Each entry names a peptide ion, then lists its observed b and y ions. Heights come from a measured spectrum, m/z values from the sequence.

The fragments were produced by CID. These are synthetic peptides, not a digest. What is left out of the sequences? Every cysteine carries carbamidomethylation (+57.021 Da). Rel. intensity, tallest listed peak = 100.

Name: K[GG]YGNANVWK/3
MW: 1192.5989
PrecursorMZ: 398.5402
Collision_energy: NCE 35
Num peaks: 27
136.074 5 imm Y
147.113 11 y1
167.100 1 y2++
203.608 4 b2++
216.634 8 y3++
232.119 9 b3++
273.655 23 y4++
289.140 7 b4++
309.174 21 y5++
324.659 26 b5++
333.192 46 y2
366.195 10 y6++
381.680 43 b6++
406.208 17 b2
431.214 22 b7++
432.261 100 y3
463.230 10 b3
476.238 8 y8++
524.254 14 b8++
546.303 56 y4
577.273 21 b4
617.341 7 y5
648.310 12 b5
731.383 2 y6
762.353 5 b6
788.405 1 y7
861.421 2 b7

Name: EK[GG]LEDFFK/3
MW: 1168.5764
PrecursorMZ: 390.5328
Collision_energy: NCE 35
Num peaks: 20
147.113 9 y1
186.598 1 b2++
221.128 8 y3++
243.140 7 b3++
278.642 32 y4++
294.181 19 y2
307.661 3 b4++
343.163 17 y5++
365.174 9 b5++
372.188 22 b2
399.705 13 y6++
438.709 1 b6++
441.250 27 y3
485.272 2 b3
512.243 1 b7++
520.774 7 y7++
556.277 100 y4
614.314 1 b4
685.319 20 y5
798.403 5 y6

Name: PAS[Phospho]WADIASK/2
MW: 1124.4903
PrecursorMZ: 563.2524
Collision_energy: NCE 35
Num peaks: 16
169.097 3 b2
234.145 5 y2
305.182 10 y3
336.096 9 b3
395.708 5 y7++
418.266 27 y4
479.208 2 y8++
514.726 100 y9++
533.293 13 y5
593.212 2 b5
604.330 18 y6
708.239 15 b6
790.409 17 y7
821.323 2 b7
957.408 7 y8
1028.445 2 y9

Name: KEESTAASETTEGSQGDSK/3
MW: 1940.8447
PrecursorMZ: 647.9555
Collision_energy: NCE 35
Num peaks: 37
234.145 17 y2
349.172 12 y3
359.174 3 b7++
387.187 2 b3
402.690 2 b8++
404.178 4 y8++
406.193 31 y4
454.701 9 y9++
467.212 5 b9++
474.219 2 b4
505.225 6 y10++
517.735 20 b10++
534.252 14 y5
568.259 18 b11++
569.747 5 y11++
575.267 3 b5
613.263 9 y12++
621.284 26 y6
632.781 66 b12++
661.291 19 b13++
678.305 100 y7
684.300 1 y14++
704.807 16 b14++
717.341 15 b7
768.837 46 b15++
797.347 19 b16++
804.373 5 b8
807.348 38 y8
854.861 67 b17++
898.377 27 b18++
908.396 19 y9
933.416 11 b9
1009.443 8 y10
1034.464 7 b10
1135.511 3 b11
1138.486 2 y11
1225.518 1 y12

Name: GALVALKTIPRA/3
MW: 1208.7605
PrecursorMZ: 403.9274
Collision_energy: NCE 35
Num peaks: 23
129.066 16 b2
172.108 3 y3++
228.650 3 y4++
242.150 12 b3
246.156 5 y2
279.174 2 y5++
327.221 23 b7++
341.218 15 b4
343.209 84 y3
377.745 7 b8++
412.255 5 b5
434.287 42 b9++
435.282 49 y8++
456.293 7 y4
482.813 8 b10++
484.816 73 y9++
525.340 10 b6
541.358 100 y10++
557.341 26 y5
560.864 1 b11++
576.877 2 y11++
653.434 4 b7
754.482 10 b8

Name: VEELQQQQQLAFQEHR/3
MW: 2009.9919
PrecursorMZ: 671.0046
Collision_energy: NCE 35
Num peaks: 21
229.118 8 b2
358.161 7 b3
358.677 2 y5++
394.196 2 y6++
441.220 2 y3
471.245 5 b4
514.767 4 y8++
569.279 4 y4
578.797 4 y9++
599.304 4 b5
642.826 8 y10++
706.855 12 y11++
716.347 3 y5
727.362 2 b6
770.884 29 y12++
787.385 3 y6
827.426 34 y13++
855.421 1 b7
891.948 100 y14++
918.947 1 b15++
956.469 12 y15++

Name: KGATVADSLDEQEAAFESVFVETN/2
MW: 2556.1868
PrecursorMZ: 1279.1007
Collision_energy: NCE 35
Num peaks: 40
457.277 5 b5
462.219 5 y4
528.314 5 b6
608.296 3 b12++
609.288 29 y5
643.341 16 b7
672.818 3 b13++
708.356 5 y6
730.373 6 b8
743.855 4 b15++
795.388 12 y7
817.389 8 b16++
843.457 18 b9
881.910 10 b17++
924.431 18 y8
925.426 9 b18++
958.484 29 b10
974.960 13 b19++
1048.495 26 b20++
1071.499 36 y9
1087.527 25 b11
1098.029 29 b21++
1142.536 22 y10
1162.550 38 b22++
1213.074 65 b23++
1213.573 56 y11
1215.585 40 b12
1342.616 10 y12
1344.628 47 b13
1415.665 61 b14
1470.675 12 y13
1486.702 100 b15
1599.717 10 y14
1633.770 55 b16
1714.744 4 y15
1762.813 53 b17
1827.828 4 y16
1849.845 14 b18
1914.860 6 y17
1948.913 75 b19

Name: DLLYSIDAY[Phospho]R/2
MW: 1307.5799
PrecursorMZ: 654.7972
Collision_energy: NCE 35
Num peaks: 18
229.118 21 b2
342.202 45 b3
418.149 11 y2
484.200 4 y7++
489.186 13 y3
505.266 29 b4
540.742 39 y8++
592.298 15 b5
597.284 4 y9++
604.213 57 y4
705.382 11 b6
717.297 28 y5
804.329 100 y6
820.409 9 b7
891.446 4 b8
967.392 85 y7
1080.476 11 y8
1134.475 2 b9

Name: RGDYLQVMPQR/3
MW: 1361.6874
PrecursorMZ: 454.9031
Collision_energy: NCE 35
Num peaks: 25
175.119 5 y1
200.619 9 y3++
246.614 4 b4++
266.139 14 y4++
303.178 22 y2
315.673 15 y5++
367.185 33 b6++
379.703 19 y6++
400.230 100 y3
416.719 64 b7++
436.245 17 y7++
482.239 78 b8++
492.220 14 b4
517.776 2 y8++
530.766 3 b9++
531.271 45 y4
575.290 6 y9++
594.795 3 b10++
603.800 2 y10++
605.304 25 b5
630.339 44 y5
733.363 28 b6
758.398 4 y6
832.431 28 b7
963.472 2 b8